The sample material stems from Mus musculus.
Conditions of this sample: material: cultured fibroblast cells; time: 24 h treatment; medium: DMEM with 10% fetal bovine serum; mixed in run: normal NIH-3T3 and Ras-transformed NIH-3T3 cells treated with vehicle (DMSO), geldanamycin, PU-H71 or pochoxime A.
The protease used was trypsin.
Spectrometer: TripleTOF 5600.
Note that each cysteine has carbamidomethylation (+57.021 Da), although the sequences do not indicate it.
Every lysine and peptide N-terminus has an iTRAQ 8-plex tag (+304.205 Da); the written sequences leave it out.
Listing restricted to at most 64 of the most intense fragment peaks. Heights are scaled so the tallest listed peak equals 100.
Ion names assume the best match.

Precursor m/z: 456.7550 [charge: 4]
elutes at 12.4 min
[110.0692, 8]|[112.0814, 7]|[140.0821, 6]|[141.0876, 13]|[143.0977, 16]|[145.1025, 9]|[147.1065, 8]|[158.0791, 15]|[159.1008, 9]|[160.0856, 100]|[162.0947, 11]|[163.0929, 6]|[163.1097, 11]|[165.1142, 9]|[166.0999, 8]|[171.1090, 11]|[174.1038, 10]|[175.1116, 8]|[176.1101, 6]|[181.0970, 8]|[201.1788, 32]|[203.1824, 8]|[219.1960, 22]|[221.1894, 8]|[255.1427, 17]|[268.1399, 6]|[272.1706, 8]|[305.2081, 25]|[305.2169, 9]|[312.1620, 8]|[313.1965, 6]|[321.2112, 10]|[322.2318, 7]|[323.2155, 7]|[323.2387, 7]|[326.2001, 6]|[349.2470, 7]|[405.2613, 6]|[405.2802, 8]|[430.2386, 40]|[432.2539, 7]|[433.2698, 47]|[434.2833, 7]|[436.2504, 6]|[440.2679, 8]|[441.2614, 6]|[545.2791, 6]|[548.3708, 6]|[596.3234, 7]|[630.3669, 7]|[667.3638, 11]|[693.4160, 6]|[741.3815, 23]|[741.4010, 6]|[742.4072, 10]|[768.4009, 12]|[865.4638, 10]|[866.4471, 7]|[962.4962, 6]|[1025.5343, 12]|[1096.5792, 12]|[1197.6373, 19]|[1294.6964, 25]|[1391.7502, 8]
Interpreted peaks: {"y2 +PR": 272.17, "y4 +AS": 430.24, "y7 +PVD": 741.38, "y10 +AGR": 1025.53, "y11 +A": 1096.58, "y12 +T": 1197.64, "y13 +P": 1294.70, "y14 +P": 1391.75, "b1 +Q": 433.27, "y2-17": 255.14, "b13-17^2+": 768.40, "a1": 405.28}
Sequence: QPPTAAGRPVDASPR
Match confidence: 0.99
Formula: C71[13C]7H130N25[15N]O24; Share of listed intensity explained: 29%; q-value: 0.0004; Protein: Cytoplasmic dynein 1 light intermediate chain 1 (Dync1li1, Q8R1Q8); Location: 386-400; Order taken from the database: A6-R8, P9-D11, A12-S13, P14-R15